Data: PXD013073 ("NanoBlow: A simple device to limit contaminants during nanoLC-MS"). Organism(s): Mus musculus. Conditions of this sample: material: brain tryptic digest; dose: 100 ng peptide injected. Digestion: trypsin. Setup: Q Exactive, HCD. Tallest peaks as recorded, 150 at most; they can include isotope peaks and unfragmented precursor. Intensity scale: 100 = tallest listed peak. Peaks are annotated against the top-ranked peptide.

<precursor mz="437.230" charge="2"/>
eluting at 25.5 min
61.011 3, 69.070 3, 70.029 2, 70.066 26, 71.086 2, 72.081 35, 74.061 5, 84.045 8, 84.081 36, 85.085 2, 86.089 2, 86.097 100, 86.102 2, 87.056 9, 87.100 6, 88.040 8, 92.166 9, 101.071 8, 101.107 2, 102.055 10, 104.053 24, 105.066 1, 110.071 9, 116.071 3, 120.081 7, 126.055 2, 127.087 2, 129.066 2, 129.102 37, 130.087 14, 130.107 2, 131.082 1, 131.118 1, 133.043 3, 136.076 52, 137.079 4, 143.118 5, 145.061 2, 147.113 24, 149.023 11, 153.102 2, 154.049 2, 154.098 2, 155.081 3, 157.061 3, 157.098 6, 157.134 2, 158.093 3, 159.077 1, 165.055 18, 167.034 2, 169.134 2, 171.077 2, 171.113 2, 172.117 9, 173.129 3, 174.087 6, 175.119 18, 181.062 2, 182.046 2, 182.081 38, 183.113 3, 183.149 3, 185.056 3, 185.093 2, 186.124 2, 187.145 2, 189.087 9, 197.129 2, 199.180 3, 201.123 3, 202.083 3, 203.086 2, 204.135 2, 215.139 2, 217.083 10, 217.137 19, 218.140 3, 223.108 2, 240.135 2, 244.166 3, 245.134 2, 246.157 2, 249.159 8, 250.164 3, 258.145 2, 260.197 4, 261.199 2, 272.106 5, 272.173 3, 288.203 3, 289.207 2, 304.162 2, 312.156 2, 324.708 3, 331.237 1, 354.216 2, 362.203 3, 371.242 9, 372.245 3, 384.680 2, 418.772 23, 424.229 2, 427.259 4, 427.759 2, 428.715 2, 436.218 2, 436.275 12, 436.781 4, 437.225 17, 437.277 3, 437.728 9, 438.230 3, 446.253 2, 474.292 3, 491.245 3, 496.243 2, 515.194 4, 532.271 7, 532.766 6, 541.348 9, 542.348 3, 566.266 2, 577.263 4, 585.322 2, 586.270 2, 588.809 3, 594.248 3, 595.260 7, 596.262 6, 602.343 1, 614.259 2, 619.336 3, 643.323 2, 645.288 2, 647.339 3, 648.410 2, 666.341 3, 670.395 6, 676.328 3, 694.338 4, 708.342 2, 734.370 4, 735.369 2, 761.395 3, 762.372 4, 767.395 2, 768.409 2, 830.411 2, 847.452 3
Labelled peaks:
y1	147.113
y2	260.197
y4	474.292
b2	272.106
b4	515.194
b5	614.259
y1-H2O	129.102
y1-NH3	130.087
y5-NH3	585.322
a5	586.270
p-NH3^2	428.715
p^2	437.225
immonium V	72.081
immonium Q-NH3	84.045
immonium K-NH3	84.081
immonium L/I	86.097
immonium D	88.040
immonium Q	101.071
immonium K	101.107
immonium K-NH3+i	85.085
immonium L/I+i	87.100
y1-H2O+i	130.107
p^2+i	437.728
p^2+2i	438.230
ID: C(pyrocam)KQDVLK [low, 55%]
Measured neutral mass: 872.445 Da